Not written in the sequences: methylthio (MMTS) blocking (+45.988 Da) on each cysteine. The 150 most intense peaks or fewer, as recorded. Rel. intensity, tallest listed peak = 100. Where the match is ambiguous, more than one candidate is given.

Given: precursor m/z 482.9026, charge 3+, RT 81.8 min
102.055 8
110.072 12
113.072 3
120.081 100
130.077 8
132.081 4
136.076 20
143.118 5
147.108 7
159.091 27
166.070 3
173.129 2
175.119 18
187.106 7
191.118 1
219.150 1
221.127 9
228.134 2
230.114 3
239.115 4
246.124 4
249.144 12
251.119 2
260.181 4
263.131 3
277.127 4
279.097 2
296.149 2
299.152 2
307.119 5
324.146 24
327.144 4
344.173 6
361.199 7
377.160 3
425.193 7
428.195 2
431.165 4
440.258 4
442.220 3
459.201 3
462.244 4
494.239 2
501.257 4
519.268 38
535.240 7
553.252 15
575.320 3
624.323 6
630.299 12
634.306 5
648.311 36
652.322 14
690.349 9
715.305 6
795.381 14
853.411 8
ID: WHTQVFEGTWR (0.99)
Mods: none
Chemical formula: C68H91N19O17
Calculated mass: 1445.6840 Da
Precursor mass error: +1.3 ppm
Observed mass: 1445.686 Da
Order not fixed by the main ion series: W1-H2
Peak annotations: Imm-F (120.081), y4 (519.268), y5 (648.311), Imm-W (159.091), b2 (324.146), y1 (175.119), b4 (553.252), y6 (795.381), b5 (652.322), y5-H2O (630.299), Imm-H (110.072), Imm-E (102.055), y2 (361.199), b3 (425.193), b4-H2O (535.240), a5 (624.323), y2-NH3 (344.173), b5-H2O (634.306), HT internal (239.115), y4-H2O (501.257), y3 (462.244), b4++ (277.127), TQ internal (230.114), QV internal (228.134), a2 (296.149)

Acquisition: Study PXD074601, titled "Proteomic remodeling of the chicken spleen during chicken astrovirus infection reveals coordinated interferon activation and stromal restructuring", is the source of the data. Sample origin: Gallus gallus. Conditions of this sample: strain: specific-pathogen-free White Leghorn; material: spleen; time: 4 days post-infection. Proteins were cut into peptides with trypsin. The data come from Q Exactive.